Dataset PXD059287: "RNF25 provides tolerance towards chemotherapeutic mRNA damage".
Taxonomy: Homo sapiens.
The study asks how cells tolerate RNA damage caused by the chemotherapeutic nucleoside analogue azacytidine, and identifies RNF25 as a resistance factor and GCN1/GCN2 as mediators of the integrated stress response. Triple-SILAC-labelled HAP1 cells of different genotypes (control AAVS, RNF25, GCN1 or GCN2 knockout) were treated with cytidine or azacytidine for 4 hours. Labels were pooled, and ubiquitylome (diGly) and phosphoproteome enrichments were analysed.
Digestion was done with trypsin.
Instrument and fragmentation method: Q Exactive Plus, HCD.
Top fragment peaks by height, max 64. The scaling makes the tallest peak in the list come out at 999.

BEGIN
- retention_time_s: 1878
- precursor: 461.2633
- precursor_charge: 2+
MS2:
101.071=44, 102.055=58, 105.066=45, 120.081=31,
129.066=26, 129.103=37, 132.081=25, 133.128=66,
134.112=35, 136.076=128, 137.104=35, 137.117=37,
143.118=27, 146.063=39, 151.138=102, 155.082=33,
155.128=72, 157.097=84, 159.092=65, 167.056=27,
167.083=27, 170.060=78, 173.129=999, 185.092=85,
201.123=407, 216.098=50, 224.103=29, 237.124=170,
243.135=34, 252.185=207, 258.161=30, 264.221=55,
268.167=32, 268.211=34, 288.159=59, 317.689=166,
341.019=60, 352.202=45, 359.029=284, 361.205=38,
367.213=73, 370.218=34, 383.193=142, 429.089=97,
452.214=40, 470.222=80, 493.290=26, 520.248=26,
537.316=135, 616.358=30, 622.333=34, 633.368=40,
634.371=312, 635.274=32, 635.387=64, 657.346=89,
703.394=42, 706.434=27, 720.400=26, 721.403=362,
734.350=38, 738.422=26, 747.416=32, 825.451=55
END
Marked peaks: y_1 = 151.138, y_2 = 252.185, y_3 = 367.213, y_5 = 537.316, y_6 = 634.371, y_6(2+) = 317.689, y_7 = 721.403, y_7(2+) = 361.205, b_2 = 201.123, b_3 = 288.159, y_1-H2O = 133.128, y_1-NH3 = 134.112, y_6-H2O = 616.358, y_7-H2O = 703.394, y_7-H2O(2+) = 352.202, a_2 = 173.129, internal-PG = 155.082, internal-SP-CO = 157.097, internal-SP-H2O = 167.083, internal-SP = 185.092, internal-PGL = 268.167, internal-PGLD = 383.193
Hits:
#1 SLSPGLDTK(+4): 99%
Elemental formula: C39H64[2H]4N10O15
Precursor error: +0.4 ppm
Share of listed intensity explained: 60%
Backbone bonds with an ion: 6 of 8
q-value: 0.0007
Protein's organism: Homo sapiens
Residues whose order the peaks leave open: S1-L2, G5-L6